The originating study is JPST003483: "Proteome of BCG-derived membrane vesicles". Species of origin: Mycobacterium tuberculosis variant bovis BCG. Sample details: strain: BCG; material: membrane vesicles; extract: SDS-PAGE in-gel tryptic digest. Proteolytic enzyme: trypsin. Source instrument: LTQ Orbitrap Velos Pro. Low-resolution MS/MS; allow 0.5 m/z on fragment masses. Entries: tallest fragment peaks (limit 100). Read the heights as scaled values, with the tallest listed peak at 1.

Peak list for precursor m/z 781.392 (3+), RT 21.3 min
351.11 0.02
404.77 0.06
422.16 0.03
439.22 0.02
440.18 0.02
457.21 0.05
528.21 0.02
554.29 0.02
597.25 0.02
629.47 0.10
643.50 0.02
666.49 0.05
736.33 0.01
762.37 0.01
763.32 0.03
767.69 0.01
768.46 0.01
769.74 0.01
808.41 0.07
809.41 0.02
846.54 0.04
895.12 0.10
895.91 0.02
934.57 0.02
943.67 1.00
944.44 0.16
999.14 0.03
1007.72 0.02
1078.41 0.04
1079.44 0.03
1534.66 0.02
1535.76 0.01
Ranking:
1) LGSAQPPPPPDAGHPDPGPPERR (prob. 0.90)
Modifications: none
Monoisotopic mass: 2341.1563 Da
Bonds covered: 6 of 22
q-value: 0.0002
Observed mass: 2341.154 Da
Peak labels: 943.67 y18++, 895.12 y17++, 629.47 y18+++, 808.41 y7+, 404.77 y7++, 457.21 b5+, 846.54 y16++, 934.57 y18-H2O++, 1007.72 y19++, 439.22 b5-H2O+, 809.41 y7+ isotope, 643.50 y12++, 1534.66 b16+, 554.29 b6+, 1535.76 b16+ isotope